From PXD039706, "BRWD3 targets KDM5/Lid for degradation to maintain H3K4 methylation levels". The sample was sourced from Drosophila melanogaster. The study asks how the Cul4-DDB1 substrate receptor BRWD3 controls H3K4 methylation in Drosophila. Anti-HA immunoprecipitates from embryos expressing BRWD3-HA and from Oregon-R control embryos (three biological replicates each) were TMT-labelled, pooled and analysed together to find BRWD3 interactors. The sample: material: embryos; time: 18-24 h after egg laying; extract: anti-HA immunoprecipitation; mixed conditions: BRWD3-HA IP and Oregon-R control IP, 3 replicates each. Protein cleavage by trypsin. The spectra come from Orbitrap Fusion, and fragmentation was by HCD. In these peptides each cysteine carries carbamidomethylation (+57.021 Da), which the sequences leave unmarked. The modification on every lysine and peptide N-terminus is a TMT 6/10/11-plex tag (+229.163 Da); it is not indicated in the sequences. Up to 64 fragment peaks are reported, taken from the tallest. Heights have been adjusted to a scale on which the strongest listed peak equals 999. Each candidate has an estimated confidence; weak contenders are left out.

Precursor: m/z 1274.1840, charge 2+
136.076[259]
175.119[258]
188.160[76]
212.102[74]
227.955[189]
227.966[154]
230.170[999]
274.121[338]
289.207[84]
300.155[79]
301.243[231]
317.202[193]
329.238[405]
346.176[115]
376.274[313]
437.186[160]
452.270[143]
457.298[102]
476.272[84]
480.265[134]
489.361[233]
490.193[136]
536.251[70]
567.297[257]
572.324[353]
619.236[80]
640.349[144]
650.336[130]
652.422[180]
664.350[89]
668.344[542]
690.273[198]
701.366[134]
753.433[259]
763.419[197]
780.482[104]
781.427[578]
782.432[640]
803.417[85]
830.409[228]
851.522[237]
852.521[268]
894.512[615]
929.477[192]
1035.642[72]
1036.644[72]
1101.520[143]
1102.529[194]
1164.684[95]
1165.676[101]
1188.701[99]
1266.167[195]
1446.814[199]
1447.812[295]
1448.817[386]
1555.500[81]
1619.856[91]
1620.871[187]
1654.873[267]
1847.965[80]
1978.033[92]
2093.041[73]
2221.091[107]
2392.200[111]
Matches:
  SYSTLLPNYDEAIAQYLK [probable]
Theoretical neutral mass: 2546.3674 Da
Matched intensity: 47%
Bonds covered: 13 of 17
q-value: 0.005
Peak annotations:
136.076[259] [imm Y]
175.119[258] [none]
188.160[76] [none]
212.102[74] [none]
227.955[189] [none]
227.966[154] [none]
230.170[999] [cleaved tag]
274.121[338] [none]
289.207[84] [a1]
300.155[79] [none]
301.243[231] [none]
317.202[193] [b1]
329.238[405] [none]
346.176[115] [none]
376.274[313] [y1]
437.186[160] [none]
452.270[143] [a2]
457.298[102] [none]
476.272[84] [none]
480.265[134] [b2]
489.361[233] [y2]
490.193[136] [int. PNYD]
536.251[70] [none]
567.297[257] [b3]
572.324[353] [none]
619.236[80] [int. PNYDE]
640.349[144] [a4]
650.336[130] [b4-H2O]
652.422[180] [y3]
664.350[89] [none]
668.344[542] [b4]
690.273[198] [int. PNYDEA]
701.366[134] [none]
753.433[259] [a5]
763.419[197] [b5-H2O]
780.482[104] [y4]
781.427[578] [b5]
782.432[640] [none]
803.417[85] [none]
830.409[228] [none]
851.522[237] [y5]
852.521[268] [none]
894.512[615] [b6]
929.477[192] [none]
1035.642[72] [y7]
1036.644[72] [y7 M+1]
1101.520[143] [none]
1102.529[194] [none]
1164.684[95] [y8]
1165.676[101] [none]
1188.701[99] [none]
1266.167[195] [none]
1446.814[199] [none]
1447.812[295] [none]
1448.817[386] [none]
1555.500[81] [none]
1619.856[91] [none]
1620.871[187] [none]
1654.873[267] [none]
1847.965[80] [none]
1978.033[92] [none]
2093.041[73] [none]
2221.091[107] [none]
2392.200[111] [none]